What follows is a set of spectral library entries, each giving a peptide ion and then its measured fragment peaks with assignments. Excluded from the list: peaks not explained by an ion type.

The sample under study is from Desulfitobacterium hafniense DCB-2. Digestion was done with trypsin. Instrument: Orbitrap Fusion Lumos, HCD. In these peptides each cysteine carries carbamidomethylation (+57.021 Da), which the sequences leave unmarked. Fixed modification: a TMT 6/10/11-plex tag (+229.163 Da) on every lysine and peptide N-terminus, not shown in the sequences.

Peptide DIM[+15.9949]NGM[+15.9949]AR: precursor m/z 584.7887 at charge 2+
```text
m=112.09 i=62 "imm(R-NH3)";
m=158.09 i=154 "y1-NH3";
m=175.12 i=322 "y1";
m=229.13 i=121 "y2-NH3";
m=230.17 i=185 "intact tag";
m=246.16 i=204 "y2";
m=317.20 i=200 "a1";
m=345.20 i=444 "b1";
m=430.29 i=648 "a2";
m=458.28 i=223 "b2";
m=500.26 i=69 "y5-CH4SO";
m=541.32 i=140 "b3-CH4SO";
m=552.79 i=1000 "prec-CH4SO^2+";
m=605.32 i=67 "b3";
m=655.36 i=99 "b4-CH4SO";
m=712.39 i=209 "b5-CH4SO";
m=760.38 i=61 "y7-CH4SO";
m=776.38 i=70 "b5";
m=859.42 i=58 "b6-CH4SO"
```
Conf.: 99%

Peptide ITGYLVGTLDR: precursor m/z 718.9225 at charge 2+
```text
m=136.08 i=97 "imm(Y)";
m=175.12 i=644 "y1";
m=230.17 i=1000 "intact tag";
m=273.12 i=106 "y2-NH3";
m=315.26 i=211 "a1";
m=343.26 i=364 "b1";
m=636.40 i=133 "a4";
m=660.37 i=143 "y6";
m=664.39 i=339 "b4";
m=777.47 i=331 "b5";
m=993.54 i=137 "y9";
m=1094.59 i=516 "y10"
```
Conf.: 98%